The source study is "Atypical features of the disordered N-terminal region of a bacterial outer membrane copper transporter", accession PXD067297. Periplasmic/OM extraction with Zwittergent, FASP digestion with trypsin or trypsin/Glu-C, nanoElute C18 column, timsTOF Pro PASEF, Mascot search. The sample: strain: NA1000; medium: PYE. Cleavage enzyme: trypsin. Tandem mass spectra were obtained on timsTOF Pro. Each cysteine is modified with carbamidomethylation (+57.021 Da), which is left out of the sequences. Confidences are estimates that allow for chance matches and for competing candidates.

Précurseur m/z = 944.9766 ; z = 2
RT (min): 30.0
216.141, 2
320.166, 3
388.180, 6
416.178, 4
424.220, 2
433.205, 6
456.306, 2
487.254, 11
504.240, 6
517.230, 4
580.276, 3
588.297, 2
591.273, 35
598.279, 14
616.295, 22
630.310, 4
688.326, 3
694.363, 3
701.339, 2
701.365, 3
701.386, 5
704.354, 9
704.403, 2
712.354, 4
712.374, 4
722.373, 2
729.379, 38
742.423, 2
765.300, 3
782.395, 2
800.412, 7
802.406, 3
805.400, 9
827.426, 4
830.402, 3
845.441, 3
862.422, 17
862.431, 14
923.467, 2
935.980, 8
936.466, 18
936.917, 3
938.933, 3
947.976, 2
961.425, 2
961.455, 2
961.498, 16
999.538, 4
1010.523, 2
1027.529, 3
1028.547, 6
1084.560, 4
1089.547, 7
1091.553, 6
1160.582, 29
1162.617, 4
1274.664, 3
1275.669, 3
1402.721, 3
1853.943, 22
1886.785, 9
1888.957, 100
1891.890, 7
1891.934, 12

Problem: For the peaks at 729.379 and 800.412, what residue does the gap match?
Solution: Here the gap is 71.033, a match for alanine (A) with its residue mass of 71.037.

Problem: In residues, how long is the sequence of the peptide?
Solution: 19 residues long.

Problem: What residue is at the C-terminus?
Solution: That is lysine (K).

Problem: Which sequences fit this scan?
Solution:
#1 VTTNAEIAQVGTISANGDK	0.90

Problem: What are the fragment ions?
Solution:
433.205 → y4
504.240 → y5
591.273 → y6
704.354 → y7
805.400 → y8
862.422 → y9
961.498 → y10
1089.547 → y11
1160.582 → y12
1402.721 → y14
487.254 → b5
616.295 → b6
729.379 → b7
800.412 → b8
1027.529 → b10
1084.560 → b11
416.178 → y4-NH3
598.279 → b6-H2O
712.354 → b7-NH3
782.395 → b8-H2O
1010.523 → b10-NH3
588.297 → a6
701.386 → a7
999.538 → a10
935.980 → parent-H2O²⁺
936.466 → parent-NH3²⁺
1888.957 → parent
388.180 → internal TTNA

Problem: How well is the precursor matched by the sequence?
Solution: Error in ppm: -8.0 (calculated m/z 944.9842).